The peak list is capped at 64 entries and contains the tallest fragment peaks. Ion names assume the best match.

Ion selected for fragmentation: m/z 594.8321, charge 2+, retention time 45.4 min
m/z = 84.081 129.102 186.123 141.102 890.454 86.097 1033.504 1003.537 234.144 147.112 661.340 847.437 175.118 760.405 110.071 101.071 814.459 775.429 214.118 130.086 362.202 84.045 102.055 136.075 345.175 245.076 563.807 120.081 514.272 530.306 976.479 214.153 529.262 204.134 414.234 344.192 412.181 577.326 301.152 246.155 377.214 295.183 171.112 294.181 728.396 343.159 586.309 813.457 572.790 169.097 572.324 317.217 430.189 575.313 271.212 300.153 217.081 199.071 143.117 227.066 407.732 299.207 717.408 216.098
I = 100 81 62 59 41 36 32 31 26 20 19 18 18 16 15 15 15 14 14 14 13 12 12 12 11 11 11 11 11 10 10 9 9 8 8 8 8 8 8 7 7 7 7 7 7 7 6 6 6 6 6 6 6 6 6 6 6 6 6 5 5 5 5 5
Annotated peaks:
147.112 y1
234.144 y2
362.202 y3
575.313 y5
775.429 y7
890.454 y8
1003.537 y9
186.123 b1
299.207 b2
414.234 b3
728.396 b6
129.102 y1-H2O
130.086 y1-NH3
344.192 y3-H2O
345.175 y3-NH3
271.212 a2
430.189 internal DLSN
84.045 immonium Q-NH3
84.081 immonium K-NH3
86.097 immonium L/I
101.071 immonium Q
Proposed peptides: {"[+57.0215]-KLDLSNVQSK": "60%", "K[+57.0215]LDLSNVQSK": "30%"}
Neutral mass: 1187.650 Da

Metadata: In terms of species, the sample is from Mus musculus. Sample conditions: genotype: wild type. The peptides result from digestion with trypsin. Fragmentation was carried out by HCD, with Q Exactive Plus as the instrument.